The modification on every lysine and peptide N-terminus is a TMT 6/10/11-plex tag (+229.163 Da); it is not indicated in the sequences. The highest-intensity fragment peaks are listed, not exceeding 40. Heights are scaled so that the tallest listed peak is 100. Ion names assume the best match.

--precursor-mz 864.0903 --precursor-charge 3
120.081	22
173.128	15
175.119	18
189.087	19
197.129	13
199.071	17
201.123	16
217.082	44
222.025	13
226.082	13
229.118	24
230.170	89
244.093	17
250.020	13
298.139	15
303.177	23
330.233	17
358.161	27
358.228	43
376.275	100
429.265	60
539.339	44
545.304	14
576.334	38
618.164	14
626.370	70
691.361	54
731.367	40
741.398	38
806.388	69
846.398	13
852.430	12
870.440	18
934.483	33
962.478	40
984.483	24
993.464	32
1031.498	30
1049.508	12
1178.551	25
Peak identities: 120.081 [Imm-F], 173.128 [int SL-CO], 189.087 [int SE-CO], 199.071 [int SE-H2O], 201.123 [int SL], 217.082 [int SE], 226.082 [int NE-H2O], 229.118 [int LD], 230.170 [intact tag], 244.093 [int NE], 330.233 [a_1], 358.161 [int ELD], 358.228 [b_1], 376.275 [y_1], 429.265 [b_2], 539.339 [y_2], 576.334 [b_3], 626.370 [y_3], 691.361 [b_4], 741.398 [y_4], 806.388 [b_5], 852.430 [y_5-H2O], 870.440 [y_5], 934.483 [a_7], 962.478 [b_7], 984.483 [y_6], 1031.498 [b_8-H2O], 1049.508 [b_8], 1178.551 [b_9]
Proposed peptide: QAFDDGVSELDSLNEDSYK (confident)
Modifications: only the fixed ones; Molecular formula: C106[13C]8H174N24[15N]2O42; Calculated mass: 2589.2488 Da; Bond coverage: 14 of 18; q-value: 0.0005; Organism: Pisum sativum; Neutral mass: 2589.249 Da

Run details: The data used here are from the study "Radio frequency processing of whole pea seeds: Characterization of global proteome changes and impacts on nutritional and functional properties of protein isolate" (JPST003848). In terms of species, the sample is from Lathyrus oleraceus subsp. oleraceus. Digestion was done with trypsin. Tandem mass spectra were obtained on Q Exactive by means of HCD fragmentation.